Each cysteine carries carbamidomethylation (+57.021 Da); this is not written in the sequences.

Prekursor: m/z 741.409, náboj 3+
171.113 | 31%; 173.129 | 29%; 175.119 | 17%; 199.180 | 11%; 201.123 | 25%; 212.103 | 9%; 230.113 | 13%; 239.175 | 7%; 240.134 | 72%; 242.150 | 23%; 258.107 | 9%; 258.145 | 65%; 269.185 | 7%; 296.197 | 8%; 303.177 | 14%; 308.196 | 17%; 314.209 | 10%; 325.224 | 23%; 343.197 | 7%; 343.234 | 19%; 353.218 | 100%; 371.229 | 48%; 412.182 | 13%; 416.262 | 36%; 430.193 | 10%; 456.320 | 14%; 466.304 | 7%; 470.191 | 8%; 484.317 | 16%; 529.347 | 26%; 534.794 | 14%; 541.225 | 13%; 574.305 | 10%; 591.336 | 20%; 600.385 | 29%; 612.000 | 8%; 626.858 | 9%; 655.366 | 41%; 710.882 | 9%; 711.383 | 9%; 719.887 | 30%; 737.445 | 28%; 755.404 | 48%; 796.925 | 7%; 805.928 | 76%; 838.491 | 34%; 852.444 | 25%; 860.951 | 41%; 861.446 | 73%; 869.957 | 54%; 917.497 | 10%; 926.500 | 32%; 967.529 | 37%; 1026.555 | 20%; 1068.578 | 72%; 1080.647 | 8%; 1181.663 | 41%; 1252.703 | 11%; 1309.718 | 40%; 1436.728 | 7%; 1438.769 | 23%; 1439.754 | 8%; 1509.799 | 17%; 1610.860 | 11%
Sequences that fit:
  GISLIQTAEGALTETHAILQR (prob. 99%)
Elemental formula: C96H164N28O32
Calculated monoisotopic mass: 2221.2066 Da
Share of listed intensity explained: 90%
Cleavages seen: 19 of 20
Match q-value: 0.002
Protein match: Flagellin (hag, P02968)
Protein's organism: Bacillus subtilis
Observed mass: 2221.205 Da
Order taken from the database: G1-I2
Assigned peaks: b4-H2O at 353.22, y15++ at 805.93, y16-NH3++ at 861.45, y9 at 1068.58, b3-H2O at 240.13, b3 at 258.15, y16++ at 869.96, b4 at 371.23, y14++ at 755.40, y10 at 1181.66, y12++ at 655.37, y16-H2O++ at 860.95, y12 at 1309.72, y8 at 967.53, y3 at 416.26, y7 at 838.49, y17++ at 926.50, b2 at 171.11, y13++ at 719.89, IS-CO internal at 173.13, y5 at 600.39, y6 at 737.45, y4 at 529.35, IS internal at 201.12, IQ internal at 242.15, y13 at 1438.77, y19++ at 1026.56, y10++ at 591.34, a4 at 343.23, y1 at 175.12, y14 at 1509.80, b5 at 484.32, a5 at 456.32, y9++ at 534.79, y2 at 303.18, QT internal at 230.11, y11 at 1252.70, y15 at 1610.86, ISL internal at 314.21, QTAE internal at 430.19, y17-H2O++ at 917.50, y13-H2O++ iso1 at 711.38, AEG internal at 258.11, y13-H2O++ at 710.88, QT-H2O internal at 212.10, y11++ at 626.86, ISL-H2O internal at 296.20, y15-H2O++ at 796.93, IQT internal at 343.20, b5-H2O at 466.30

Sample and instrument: Organisms in this study: Escherichia coli and Bacillus subtilis subsp. subtilis 6051-HGW. The sample: strain: ATCC 6051; material: cells; medium: Bacillus minimal medium with glucose; treatment: glucose-2-13C labeling; dose: 0% 13C2 glucose (natural abundance). Digest: trypsin. The spectra come from Q Exactive Plus, and fragmentation was by HCD.